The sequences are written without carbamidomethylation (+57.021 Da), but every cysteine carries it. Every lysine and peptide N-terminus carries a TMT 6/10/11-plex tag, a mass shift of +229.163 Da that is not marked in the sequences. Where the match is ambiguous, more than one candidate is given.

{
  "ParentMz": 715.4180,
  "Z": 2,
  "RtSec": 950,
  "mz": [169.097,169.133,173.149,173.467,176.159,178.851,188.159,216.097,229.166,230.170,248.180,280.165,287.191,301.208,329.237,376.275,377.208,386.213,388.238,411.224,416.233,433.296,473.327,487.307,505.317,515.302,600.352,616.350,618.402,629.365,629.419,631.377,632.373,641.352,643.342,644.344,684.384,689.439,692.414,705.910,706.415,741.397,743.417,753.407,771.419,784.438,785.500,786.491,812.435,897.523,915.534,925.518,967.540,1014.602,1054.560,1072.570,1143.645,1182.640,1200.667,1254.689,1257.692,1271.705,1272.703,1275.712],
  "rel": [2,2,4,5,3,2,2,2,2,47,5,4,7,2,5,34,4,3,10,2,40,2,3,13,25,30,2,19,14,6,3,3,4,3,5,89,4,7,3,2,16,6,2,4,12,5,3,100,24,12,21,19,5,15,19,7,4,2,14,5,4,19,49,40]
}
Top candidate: GEVEPAIEK [99%]
Molecular formula: C58[13C]8H110N12[15N]2O20
Calculated monoisotopic mass: 1428.8230 Da
Error: -1.1 ppm
Share of listed intensity explained: 70%
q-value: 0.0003
From protein: DUF2433 domain-containing protein (CTHT_0043510, G0S8V0)
Position in protein: 416-424
Protein's organism: Chaetomium thermophilum
Precursor neutral mass: 1428.821 Da
Order taken from the database: none
Annotation: 786.49 is y5, 644.34 is b4, 230.17 is tag ion, 416.23 is b2, 376.28 is y1, 515.30 is b3, 505.32 is y2, 812.44 is b6, 915.53 is y6, 616.35 is a4, 1054.56 is b8, 925.52 is b7, 706.42 is p-H2O(2+), 1014.60 is y7, 618.40 is y3, 487.31 is a3, 897.52 is y6-H2O, 388.24 is a2, 287.19 is b1, 689.44 is y4, 741.40 is b5, 784.44 is a6, 1143.65 is y8, 169.10 is internal PA, 411.22 is internal EPAI

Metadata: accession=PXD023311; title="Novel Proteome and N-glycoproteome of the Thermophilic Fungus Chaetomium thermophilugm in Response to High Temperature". Species of origin: Thermochaetoides thermophila. Conditions of this sample: strain: CGMCC 3.17990; material: mycelium; medium: CCM medium; time: 3 days growth; temperature: 30, 50 and 55 °C mixed in one TMT set; fraction: 4. Proteins were proteolysed with trypsin. How were the spectra acquired? On Q Exactive Plus, using HCD.